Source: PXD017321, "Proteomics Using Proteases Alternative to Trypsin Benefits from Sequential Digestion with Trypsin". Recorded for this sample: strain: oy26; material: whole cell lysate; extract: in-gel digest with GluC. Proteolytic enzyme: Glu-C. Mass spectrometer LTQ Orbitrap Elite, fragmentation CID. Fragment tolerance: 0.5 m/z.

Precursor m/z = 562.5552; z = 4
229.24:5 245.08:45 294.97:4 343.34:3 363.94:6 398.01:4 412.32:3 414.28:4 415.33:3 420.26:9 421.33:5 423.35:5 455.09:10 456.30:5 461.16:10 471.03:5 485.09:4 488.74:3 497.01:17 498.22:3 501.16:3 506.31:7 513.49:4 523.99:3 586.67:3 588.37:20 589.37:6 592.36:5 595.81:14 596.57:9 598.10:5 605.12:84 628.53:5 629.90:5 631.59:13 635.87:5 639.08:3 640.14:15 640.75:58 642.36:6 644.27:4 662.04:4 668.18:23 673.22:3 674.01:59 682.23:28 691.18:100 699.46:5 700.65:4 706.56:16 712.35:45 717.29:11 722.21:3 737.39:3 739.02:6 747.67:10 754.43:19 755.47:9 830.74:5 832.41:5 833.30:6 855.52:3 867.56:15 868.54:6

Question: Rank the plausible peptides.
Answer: {"LDNLKGLITADTFKEPTQRS": "99%"}

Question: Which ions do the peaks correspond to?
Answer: 588.37 is y5, 717.29 is y6, 497.01 is y8²⁺, 605.12 is y10²⁺, 640.75 is y11²⁺, 691.18 is y12²⁺, 461.16 is y12³⁺, 747.67 is y13²⁺, 832.41 is y15²⁺, 674.01 is y18³⁺, 712.35 is y19³⁺, 229.24 is b2, 754.43 is b7, 867.56 is b8, 628.53 is b12²⁺, 245.08 is y2-NH3, 595.81 is y10-H2O²⁺, 589.37 is y5 isotope, 755.47 is b7 isotope, 868.54 is b8 isotope

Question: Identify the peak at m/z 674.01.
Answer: The identity of the m/z 674.01 peak is y18³⁺: the last 18 residues (NLKGLITADTFKEPTQRS), charge 3+.